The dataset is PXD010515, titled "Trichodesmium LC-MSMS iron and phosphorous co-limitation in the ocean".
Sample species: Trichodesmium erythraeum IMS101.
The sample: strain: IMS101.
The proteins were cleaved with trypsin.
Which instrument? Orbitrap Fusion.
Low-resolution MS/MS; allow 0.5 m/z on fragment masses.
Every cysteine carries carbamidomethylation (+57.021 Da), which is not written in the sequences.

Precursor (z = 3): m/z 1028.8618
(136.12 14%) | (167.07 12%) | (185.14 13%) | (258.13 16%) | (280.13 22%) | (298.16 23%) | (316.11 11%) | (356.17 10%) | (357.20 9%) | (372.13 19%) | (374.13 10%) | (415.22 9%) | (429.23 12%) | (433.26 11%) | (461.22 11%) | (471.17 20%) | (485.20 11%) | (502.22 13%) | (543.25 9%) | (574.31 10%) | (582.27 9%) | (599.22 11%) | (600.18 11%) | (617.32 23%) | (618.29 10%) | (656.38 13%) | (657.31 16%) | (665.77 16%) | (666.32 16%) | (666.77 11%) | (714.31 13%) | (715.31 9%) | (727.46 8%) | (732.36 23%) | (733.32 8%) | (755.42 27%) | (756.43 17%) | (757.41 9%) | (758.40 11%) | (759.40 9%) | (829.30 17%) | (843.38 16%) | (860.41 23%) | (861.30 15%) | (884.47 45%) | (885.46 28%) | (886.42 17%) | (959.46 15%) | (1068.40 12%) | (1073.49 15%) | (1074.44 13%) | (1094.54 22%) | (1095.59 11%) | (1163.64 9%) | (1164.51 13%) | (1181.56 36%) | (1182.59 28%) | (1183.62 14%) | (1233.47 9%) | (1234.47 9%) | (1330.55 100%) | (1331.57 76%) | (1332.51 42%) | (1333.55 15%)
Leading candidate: KVWELVEPLSPSLYLPCNVQDDQQVK (99%)
PTMs: only the fixed ones | Formula: C139H218N34O43S | Explained intensity: 60% | Bond coverage: 15 of 25
Fragment assignments: 374.13 [y(3)], 502.22 [y(4)], 617.32 [y(5)], 732.36 [y(6)], 860.41 [y(7)], 959.46 [y(8)], 1073.49 [y(9)], 1233.47 [y(10)], 1330.55 [y(11)], 665.77 [y(11)^2], 543.25 [b(4)], 656.38 [b(5)], 755.42 [b(6)], 884.47 [b(7)], 1094.54 [b(9)], 1181.56 [b(10)], 356.17 [y(3)-H2O], 714.31 [y(6)-H2O], 843.38 [y(7)-NH3], 1163.64 [b(10)-H2O], 727.46 [a(6)], 136.12 [imm(Y)], 618.29 [y(5) 13C], 733.32 [y(6) 13C], 756.43 [b(6) 13C], 861.30 [y(7) 13C], 885.46 [b(7) 13C], 1074.44 [y(9) 13C], 1095.59 [b(9) 13C], 1182.59 [b(10) 13C], 1331.57 [y(11) 13C]